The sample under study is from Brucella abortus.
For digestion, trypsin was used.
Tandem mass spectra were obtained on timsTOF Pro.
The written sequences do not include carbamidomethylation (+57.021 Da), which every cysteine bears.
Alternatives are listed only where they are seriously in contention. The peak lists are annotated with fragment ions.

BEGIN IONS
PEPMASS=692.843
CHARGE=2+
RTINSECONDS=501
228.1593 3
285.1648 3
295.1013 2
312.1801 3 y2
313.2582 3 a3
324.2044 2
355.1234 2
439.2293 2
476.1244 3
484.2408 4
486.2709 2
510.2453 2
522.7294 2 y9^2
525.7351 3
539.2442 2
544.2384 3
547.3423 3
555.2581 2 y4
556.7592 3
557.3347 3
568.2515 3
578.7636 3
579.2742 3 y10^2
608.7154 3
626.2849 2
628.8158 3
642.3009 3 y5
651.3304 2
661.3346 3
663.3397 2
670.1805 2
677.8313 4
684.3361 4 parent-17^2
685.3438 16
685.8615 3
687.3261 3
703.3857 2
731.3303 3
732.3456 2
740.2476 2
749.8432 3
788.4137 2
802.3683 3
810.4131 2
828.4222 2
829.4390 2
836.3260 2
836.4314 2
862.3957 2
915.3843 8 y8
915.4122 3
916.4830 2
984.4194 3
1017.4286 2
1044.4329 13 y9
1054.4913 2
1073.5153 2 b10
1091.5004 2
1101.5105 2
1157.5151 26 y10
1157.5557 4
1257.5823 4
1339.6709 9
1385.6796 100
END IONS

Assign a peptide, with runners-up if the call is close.
KVLEDASSNEHR (secure, 99%)

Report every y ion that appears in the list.
y2, y4, y5, y8, y9 and y10.

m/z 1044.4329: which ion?
Peak at m/z 1044.4329, assigned y9: the last 9 residues (EDASSNEHR), charge 1+.